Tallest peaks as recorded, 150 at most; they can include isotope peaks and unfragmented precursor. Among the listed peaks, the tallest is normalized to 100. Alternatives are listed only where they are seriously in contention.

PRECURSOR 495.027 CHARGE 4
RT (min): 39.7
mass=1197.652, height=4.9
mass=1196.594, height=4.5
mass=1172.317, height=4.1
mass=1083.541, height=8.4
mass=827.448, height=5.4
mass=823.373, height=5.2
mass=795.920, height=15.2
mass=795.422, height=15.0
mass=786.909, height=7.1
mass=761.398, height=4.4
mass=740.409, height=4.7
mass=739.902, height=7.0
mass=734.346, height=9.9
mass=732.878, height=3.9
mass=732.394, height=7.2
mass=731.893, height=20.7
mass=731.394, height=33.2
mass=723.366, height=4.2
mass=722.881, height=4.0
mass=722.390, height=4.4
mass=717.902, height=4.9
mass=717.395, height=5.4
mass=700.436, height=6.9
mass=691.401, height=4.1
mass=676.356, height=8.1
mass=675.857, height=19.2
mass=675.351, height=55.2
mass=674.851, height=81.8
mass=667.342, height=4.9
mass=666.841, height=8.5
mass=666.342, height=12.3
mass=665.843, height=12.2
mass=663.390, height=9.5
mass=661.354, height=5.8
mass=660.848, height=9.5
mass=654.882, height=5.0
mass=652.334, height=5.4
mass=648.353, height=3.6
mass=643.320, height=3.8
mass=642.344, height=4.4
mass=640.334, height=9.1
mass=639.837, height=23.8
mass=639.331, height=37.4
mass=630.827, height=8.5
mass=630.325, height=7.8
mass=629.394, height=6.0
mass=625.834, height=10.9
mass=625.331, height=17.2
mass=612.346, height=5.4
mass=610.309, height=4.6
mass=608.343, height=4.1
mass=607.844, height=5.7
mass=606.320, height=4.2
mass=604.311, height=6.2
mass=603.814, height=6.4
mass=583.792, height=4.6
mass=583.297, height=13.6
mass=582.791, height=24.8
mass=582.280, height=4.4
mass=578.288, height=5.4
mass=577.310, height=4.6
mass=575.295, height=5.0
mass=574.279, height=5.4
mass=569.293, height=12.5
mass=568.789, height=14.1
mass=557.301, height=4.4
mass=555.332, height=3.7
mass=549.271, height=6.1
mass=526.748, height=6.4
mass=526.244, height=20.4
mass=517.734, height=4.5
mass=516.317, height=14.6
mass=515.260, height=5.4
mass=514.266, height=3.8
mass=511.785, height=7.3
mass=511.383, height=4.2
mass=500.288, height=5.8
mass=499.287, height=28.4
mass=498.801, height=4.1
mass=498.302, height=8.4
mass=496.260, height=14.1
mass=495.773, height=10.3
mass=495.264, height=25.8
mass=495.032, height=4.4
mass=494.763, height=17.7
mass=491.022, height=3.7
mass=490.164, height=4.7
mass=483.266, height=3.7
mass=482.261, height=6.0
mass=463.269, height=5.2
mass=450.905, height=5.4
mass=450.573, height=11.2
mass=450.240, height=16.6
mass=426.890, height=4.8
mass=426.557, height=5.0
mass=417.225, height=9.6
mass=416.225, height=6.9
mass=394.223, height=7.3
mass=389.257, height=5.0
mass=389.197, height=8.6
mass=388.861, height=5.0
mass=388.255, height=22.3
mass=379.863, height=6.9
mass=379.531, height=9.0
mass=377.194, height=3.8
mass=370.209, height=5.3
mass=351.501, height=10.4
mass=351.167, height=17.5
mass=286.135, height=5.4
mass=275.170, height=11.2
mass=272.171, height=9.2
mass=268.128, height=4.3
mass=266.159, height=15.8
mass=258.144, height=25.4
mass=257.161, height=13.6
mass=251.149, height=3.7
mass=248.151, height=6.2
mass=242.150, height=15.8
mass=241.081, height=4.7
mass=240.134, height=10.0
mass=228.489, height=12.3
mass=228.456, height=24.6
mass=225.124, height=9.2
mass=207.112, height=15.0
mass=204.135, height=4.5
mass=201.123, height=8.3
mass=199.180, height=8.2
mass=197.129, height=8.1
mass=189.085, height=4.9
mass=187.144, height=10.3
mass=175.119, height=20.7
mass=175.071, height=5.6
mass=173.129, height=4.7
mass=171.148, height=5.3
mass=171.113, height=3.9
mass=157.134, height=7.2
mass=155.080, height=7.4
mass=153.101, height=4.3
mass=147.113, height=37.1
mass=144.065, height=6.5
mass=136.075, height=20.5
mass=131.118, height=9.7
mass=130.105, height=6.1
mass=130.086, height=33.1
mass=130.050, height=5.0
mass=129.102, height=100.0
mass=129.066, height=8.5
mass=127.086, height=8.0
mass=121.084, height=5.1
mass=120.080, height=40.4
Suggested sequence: HKQEEQDRLLALQLQK
Confidence: confident, 99%
Other contenders: none found
Mods: none
Elemental formula: C85H145N27O27
Matched intensity: 57%
Bond coverage: 11 of 15
From protein: E3 ubiquitin-protein ligase RNF168 (RNF168, Q8IYW5)
Location: 440-455
Order not shown by the fragments: H1-K2, Q6-R8
Marked peaks: 147.113 -> y1 +K; 275.170 -> y2 +Q; 388.255 -> y3 +L; 516.317 -> y4 +Q; 629.394 -> y5 +L; 700.436 -> y6 +A; 663.390 -> y11²⁺; 266.159 -> b2 +HK; 394.223 -> b3 +Q; 526.244 -> b8²⁺; 351.167 -> b8³⁺; 582.791 -> b9²⁺ +L; 388.861 -> b9³⁺; 639.331 -> b10²⁺ +L; 426.557 -> b10³⁺; 674.851 -> b11²⁺ +A; 450.240 -> b11³⁺; 731.394 -> b12²⁺ +L; 795.422 -> b13²⁺ +Q; 129.102 -> y1-H2O; 130.086 -> y1-NH3; 257.161 -> y2-H2O; 258.144 -> y2-NH3; 498.302 -> y4-H2O; 499.287 -> y4-NH3; 654.882 -> y11-NH3²⁺; 248.151 -> b2-H2O; 377.194 -> b3-NH3; 517.734 -> b8-NH3²⁺; 574.279 -> b9-NH3²⁺; 630.325 -> b10-H2O²⁺; 630.827 -> b10-NH3²⁺; 665.843 -> b11-H2O²⁺; 666.342 -> b11-NH3²⁺; 722.390 -> b12-H2O²⁺; 722.881 -> b12-NH3²⁺; 786.909 -> b13-NH3²⁺; 242.150 -> internal LQ; 370.209 -> internal QLQ; 130.105 -> y1-H2O M+1; 351.501 -> b8³⁺ M+1; 389.257 -> y3 M+1; 426.890 -> b10³⁺ M+1; 450.573 -> b11³⁺ M+1; 450.905 -> b11³⁺ M+2; 500.288 -> y4-NH3 M+1; 526.748 -> b8²⁺ M+1; 583.297 -> b9²⁺ M+1; 639.837 -> b10²⁺ M+1; 640.334 -> b10²⁺ M+2; 666.841 -> b11-NH3²⁺ M+1; 667.342 -> b11-NH3²⁺ M+2; 675.351 -> b11²⁺ M+1; 675.857 -> b11²⁺ M+2; 676.356 -> b11²⁺ M+3; 731.893 -> b12²⁺ M+1; 732.394 -> b12²⁺ M+2; 795.920 -> b13²⁺ M+1

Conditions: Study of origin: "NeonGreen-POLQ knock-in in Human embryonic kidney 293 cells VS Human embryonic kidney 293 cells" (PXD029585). Sampled organism(s): Homo sapiens. Recorded for this sample: strain: HEK-293T; material: nuclear extract; extract: mNeonGreen-Trap immunoprecipitation. Peptides were generated by digestion with trypsin. For these measurements the instrument was Orbitrap Exploris 480 and fragmentation was done by HCD.